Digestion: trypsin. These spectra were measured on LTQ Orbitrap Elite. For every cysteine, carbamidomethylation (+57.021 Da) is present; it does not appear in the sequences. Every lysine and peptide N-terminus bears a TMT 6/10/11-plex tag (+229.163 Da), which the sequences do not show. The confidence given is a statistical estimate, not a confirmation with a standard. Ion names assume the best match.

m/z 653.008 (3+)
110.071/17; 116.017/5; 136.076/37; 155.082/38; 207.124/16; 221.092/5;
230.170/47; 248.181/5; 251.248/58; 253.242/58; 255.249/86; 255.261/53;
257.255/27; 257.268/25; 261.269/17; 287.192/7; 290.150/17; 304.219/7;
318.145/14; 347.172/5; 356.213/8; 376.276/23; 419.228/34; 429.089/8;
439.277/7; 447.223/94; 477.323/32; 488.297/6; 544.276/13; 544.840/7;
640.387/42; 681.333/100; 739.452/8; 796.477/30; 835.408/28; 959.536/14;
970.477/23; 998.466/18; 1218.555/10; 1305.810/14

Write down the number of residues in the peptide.
13 amino acid residues.

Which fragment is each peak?
681.333 b4 | 447.223 b2 | 230.170 cleaved tag | 640.387 y3 | 155.082 internal-PG | 136.076 Y immonium | 419.228 a2 | 477.323 y2 | 796.477 y5 | 835.408 b6 | 970.477 a7 | 376.276 y1 | 998.466 b7 | 110.071 H immonium | 959.536 y6 | 318.145 internal-PGY | 544.276 b3 | 1218.555 b9 | 739.452 y4 | 287.192 b1 | 221.092 internal-GY

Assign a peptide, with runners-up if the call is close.
#1 GCPHPGYYGVYTK - 0.99

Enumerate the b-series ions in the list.
b1, b2, b3, b4, b6, b7 and b9.